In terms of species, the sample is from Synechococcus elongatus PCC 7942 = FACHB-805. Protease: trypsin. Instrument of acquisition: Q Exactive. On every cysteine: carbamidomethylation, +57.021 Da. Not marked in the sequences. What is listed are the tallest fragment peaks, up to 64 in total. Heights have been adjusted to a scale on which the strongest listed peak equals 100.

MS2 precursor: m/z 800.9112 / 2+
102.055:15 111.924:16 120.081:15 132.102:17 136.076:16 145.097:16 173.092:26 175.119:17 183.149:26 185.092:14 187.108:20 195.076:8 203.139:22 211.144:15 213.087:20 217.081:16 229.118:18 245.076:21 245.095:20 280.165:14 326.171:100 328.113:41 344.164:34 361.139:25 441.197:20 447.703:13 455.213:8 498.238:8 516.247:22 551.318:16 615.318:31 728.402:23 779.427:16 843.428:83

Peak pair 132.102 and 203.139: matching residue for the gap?
The residue matching the gap of 71.037 is alanine (A), residue mass 71.037.

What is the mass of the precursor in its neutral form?
1599.808 Da, the result of (m/z minus 1.00728) times 2.

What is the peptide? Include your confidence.
#1 M(ox)PVTAVLDPLDETAL - 0.99

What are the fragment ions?
132.102	y1
203.139	y2
245.095	b2
344.164	b3
516.247	b5
615.318	b6
728.402	b7
843.428	b8
280.165	b3-CH4SO
498.238	b5-H2O
551.318	b6-CH4SO
779.427	b8-CH4SO
326.171	int LDP
441.197	int DPLD
455.213	int PLDE
102.055	E immonium

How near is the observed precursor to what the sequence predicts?
The mass error is +0.8 ppm, as the calculated m/z is 800.9106.

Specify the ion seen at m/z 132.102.
m/z 132.102 is labelled y1, which refers to the last residue (L), charge 1+.